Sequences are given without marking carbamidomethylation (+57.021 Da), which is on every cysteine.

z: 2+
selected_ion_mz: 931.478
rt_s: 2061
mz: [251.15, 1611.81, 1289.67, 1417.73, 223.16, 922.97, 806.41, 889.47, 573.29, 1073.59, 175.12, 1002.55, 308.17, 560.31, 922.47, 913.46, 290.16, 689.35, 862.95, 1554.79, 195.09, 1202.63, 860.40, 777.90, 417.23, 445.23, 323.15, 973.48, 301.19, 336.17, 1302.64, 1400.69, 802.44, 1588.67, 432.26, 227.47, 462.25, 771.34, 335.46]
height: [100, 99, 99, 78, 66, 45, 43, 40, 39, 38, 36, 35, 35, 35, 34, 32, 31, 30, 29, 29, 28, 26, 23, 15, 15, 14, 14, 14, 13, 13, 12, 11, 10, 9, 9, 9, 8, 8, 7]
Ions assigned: 251.15 -> b2; 1611.81 -> y15; 1289.67 -> y12; 1417.73 -> y13; 223.16 -> a2; 922.97 -> parent-NH3^2+; 806.41 -> y15^2+; 889.47 -> y8; 573.29 -> b5; 1073.59 -> y10; 175.12 -> y1; 1002.55 -> y9; 308.17 -> b3; 560.31 -> y5; 922.47 -> parent-H2O^2+; 290.16 -> b3-H2O; 689.35 -> y6; 862.95 -> y16^2+; 1554.79 -> y14; 195.09 -> internal GH; 1202.63 -> y11; 860.40 -> b8; 777.90 -> y14^2+; 417.23 -> a4; 445.23 -> b4; 323.15 -> internal GHQ; 973.48 -> b9; 1302.64 -> b12; 1400.69 -> y13-NH3; 802.44 -> y7; 432.26 -> y4; 771.34 -> b7-H2O
Best hit: HLGHQSEALSIEQGSLR 99%
Calculated monoisotopic mass: 1860.9442 Da
Explained intensity: 93%
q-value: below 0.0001
Source protein: Rhs element Vgr family protein (MXAN_4800, Q1D312)
Residues: 330-346
Protein's organism: Myxococcus xanthus
Observed mass: 1860.941 Da

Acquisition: The sample was obtained from Myxococcus xanthus DK 1622. Sample details: strain: DK1622 derivative. The sample was digested using trypsin. Instrument for these spectra: Q Exactive.